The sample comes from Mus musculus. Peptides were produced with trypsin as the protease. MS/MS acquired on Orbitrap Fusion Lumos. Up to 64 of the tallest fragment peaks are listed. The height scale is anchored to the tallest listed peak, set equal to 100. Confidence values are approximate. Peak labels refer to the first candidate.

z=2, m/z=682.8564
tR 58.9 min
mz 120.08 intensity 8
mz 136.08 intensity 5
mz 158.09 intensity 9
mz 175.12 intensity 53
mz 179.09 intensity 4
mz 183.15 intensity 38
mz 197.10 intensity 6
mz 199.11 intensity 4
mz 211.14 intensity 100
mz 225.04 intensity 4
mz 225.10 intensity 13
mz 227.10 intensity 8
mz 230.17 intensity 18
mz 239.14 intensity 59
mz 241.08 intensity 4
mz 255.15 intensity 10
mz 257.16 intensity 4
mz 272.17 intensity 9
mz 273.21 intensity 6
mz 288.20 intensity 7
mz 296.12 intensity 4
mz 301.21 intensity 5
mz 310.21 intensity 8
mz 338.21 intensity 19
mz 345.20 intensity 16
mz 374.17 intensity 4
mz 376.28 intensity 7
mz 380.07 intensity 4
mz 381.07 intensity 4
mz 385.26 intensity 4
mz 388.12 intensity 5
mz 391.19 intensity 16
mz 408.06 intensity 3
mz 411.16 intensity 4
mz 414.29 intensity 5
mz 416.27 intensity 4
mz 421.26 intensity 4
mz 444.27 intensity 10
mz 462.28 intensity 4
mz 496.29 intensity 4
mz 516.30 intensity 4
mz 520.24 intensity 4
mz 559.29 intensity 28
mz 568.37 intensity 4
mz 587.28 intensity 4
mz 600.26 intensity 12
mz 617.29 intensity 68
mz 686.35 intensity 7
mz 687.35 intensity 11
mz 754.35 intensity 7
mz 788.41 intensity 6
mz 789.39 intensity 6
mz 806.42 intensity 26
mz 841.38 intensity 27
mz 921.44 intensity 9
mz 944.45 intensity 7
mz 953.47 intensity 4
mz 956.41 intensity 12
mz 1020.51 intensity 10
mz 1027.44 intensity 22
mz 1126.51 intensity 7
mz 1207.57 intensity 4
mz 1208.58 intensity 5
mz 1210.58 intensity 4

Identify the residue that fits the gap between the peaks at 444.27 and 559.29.
For a gap of 115.02, the match is asparagine (N) with deamidation, with residue mass 115.03.

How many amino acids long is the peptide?
9 residues in total.

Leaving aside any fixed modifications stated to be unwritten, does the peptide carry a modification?
Yes, the peptide carries a TMT 6/10/11-plex tag on the N-terminus and deamidation on N3.

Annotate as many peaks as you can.
Imm-F at 120.08, y1-NH3 at 158.09, y1 at 175.12, intact tag at 230.17, y2-NH3 at 257.16, b1 at 345.20, a2 at 416.27, y3 at 421.26, b2 at 444.27, b3 at 559.29, b4 at 687.35, y6-H2O at 788.41, y6-NH3 at 789.39, y6 at 806.42, y7 at 921.44, b6 at 944.45, y8 at 1020.51

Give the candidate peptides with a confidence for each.
(tmt)-DVN(deam)QQEFVR
Est. probability: 99%
Other possibilities: none

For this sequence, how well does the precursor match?
Theoretical m/z = 682.8540, thus error = +3.5 ppm.